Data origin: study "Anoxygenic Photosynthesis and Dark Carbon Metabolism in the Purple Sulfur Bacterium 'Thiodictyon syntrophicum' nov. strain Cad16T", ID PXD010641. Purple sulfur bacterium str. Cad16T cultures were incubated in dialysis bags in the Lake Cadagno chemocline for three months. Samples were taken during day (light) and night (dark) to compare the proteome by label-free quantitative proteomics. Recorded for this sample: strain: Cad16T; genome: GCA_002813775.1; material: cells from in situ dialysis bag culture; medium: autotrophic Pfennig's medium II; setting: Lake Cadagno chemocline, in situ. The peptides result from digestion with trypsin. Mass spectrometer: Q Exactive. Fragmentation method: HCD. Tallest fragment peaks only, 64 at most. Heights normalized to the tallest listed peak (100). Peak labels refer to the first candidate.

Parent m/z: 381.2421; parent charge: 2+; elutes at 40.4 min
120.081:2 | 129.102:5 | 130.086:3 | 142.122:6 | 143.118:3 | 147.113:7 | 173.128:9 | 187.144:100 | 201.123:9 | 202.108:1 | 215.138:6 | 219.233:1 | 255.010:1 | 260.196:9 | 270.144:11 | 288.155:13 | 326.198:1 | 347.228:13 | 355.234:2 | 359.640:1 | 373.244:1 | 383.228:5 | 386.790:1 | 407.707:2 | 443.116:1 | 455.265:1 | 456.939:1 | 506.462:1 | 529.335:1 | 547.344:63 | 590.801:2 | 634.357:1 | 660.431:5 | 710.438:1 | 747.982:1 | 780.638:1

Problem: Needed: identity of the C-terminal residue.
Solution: Residue: lysine (K).

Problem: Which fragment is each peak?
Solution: 129.102 y1-H2O; 130.086 y1-NH3; 147.113 y1; 173.128 internal-IS-CO; 187.144 a2; 201.123 internal-IS; 215.138 b2; 260.196 y2; 270.144 internal-SLS-H2O; 288.155 internal-SLS; 347.228 y3; 529.335 y5-H2O; 547.344 y5; 660.431 y6

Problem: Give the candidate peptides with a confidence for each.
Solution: TISLSIK [0.98]

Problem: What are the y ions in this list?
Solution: y1, y2, y3, y5 and y6.

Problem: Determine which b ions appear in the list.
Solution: b2.

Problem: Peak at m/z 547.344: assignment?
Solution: Peak m/z 547.344 -> y5: the last 5 residues (SLSIK), charge 1+.

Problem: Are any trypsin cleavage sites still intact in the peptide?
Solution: None.